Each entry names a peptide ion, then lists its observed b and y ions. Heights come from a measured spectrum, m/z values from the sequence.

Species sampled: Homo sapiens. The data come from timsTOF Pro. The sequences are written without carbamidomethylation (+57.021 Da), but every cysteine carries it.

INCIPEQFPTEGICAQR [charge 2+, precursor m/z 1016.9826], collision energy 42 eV
388.1649 100 b3
501.2490 66 b4
534.2453 34 y4
704.3508 54 y6
727.3444 27 b6
833.3934 17 y7
855.4029 36 b7
934.4411 31 y8
1002.4713 47 b8
1031.4939 58 y9
1178.5623 14 y10
1200.5718 41 b10
1306.6208 20 y11
1435.6635 16 y12
1532.7162 17 y13

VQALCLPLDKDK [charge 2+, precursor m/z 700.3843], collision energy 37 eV
228.1343 72 b2
262.1397 72 y2
299.1714 100 b3
390.2347 100 y3
505.2617 68 y4
715.3985 75 y6
828.4825 68 y7
988.5132 71 y8
1101.5973 67 y9
1172.6344 60 y10
1300.6930 82 y11

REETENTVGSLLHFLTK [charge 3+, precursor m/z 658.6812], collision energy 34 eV
430.6909 57 b7^2
436.2737 74 y7^2
479.7896 83 y8^2
508.3004 71 y9^2
508.3130 29 y4
516.2413 37 b4
645.2839 90 b5
645.3719 50 y5
733.8654 59 b13^2
758.4559 100 y6
759.3268 85 b6
780.4250 38 y14^2
860.3745 41 b7
871.5400 55 y7
958.5720 7 y8
959.4429 43 b8
1015.5935 87 y9
1114.6619 21 y10

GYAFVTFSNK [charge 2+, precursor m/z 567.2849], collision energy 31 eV
261.1557 60 y2
292.1292 42 b3
348.1877 49 y3
495.2562 52 y4
596.3038 53 y5
695.3723 100 y6
786.3821 38 b7
842.4407 59 y7
913.4778 55 y8

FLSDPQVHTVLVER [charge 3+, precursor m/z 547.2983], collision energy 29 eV
348.1918 25 b3
403.2299 22 y3
427.2481 17 y7^2
476.7823 20 y8^2
516.3140 12 y4
540.8116 21 y9^2
589.3380 43 y10^2
615.3824 22 y5
646.8515 37 y11^2
690.3675 100 y12^2
716.4301 87 y6
746.9095 23 y13^2
787.3985 8 b7
853.4890 27 y7
952.5574 21 y8
1080.6160 16 y9
1177.6688 20 y10

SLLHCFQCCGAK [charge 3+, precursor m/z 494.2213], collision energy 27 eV
584.2283 46 y9^2
595.2327 46 y5
632.2570 100 b10^2
640.7703 38 y10^2
723.2913 55 y6
870.3597 34 y7
1030.3904 52 y8

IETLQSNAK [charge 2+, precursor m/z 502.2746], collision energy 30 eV
243.1339 34 b2
332.1928 31 y3
419.2249 16 y4
547.2834 14 y5
660.3675 39 y6
761.4152 100 y7
890.4578 59 y8

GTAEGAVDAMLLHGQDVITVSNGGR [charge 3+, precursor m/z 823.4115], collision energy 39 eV
487.2147 100 b6
490.2368 52 y5
586.2831 15 b7
589.3052 54 y6
670.3393 50 y13^2
690.3529 44 y7
701.3101 53 b8
803.4370 50 y8
884.4622 42 y17^2
941.9756 64 y18^2
991.5098 93 y19^2
1017.5323 50 y10
1027.0284 79 y20^2
1055.5391 55 y21^2
1120.0604 72 y22^2
1202.6124 46 y12
1339.6713 84 y13